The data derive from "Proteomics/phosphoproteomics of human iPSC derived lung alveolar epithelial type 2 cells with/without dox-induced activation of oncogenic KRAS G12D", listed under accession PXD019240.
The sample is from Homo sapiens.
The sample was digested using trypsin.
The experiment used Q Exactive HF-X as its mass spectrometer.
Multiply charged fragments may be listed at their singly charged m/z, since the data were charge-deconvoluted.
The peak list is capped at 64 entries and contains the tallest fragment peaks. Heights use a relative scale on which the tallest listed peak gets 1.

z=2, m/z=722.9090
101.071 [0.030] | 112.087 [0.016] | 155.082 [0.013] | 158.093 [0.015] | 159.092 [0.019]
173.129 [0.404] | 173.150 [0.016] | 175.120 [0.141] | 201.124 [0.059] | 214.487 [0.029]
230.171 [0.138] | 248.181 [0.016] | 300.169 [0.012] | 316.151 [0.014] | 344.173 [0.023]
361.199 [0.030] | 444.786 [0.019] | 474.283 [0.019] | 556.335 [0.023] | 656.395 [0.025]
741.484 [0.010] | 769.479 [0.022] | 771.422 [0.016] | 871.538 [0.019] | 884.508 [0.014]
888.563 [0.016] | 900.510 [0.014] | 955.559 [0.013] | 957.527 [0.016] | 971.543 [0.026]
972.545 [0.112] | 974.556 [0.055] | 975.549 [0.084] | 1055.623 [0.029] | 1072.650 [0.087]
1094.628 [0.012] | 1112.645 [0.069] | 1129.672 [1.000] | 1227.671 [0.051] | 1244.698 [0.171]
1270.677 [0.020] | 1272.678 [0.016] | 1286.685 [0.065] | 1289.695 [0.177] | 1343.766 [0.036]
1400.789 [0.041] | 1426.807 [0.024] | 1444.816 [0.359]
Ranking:
1) TVDGPSGK[TMT6plex]LWR	99%
Modifications: a TMT 6/10/11-plex tag on K8; Bonds covered: 8 of 10; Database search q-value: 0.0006; Taxon: Homo sapiens
Labelled peaks: {"imm(R-NH3)": 112.087, "internal GP": 155.082, "y_1-NH3": 158.093, "imm(W)": 159.092, "a_2": 173.129, "y_1": 175.120, "b_2": 201.124, "intact tag": 230.171, "internal LW": 300.169, "b_3": 316.151, "y_2-NH3": 344.173, "y_2": 361.199, "y_5^2+": 444.786, "y_3": 474.283, "y_8-H2O^2+": 556.335, "y_5-NH3": 871.538, "y_5": 888.563, "b_8": 971.543, "y_7-NH3": 1055.623, "y_7": 1072.650, "y_8-NH3": 1112.645, "y_8": 1129.672, "y_9-NH3": 1227.671, "y_9": 1244.698, "y_10": 1343.766, "precursor": 1444.816}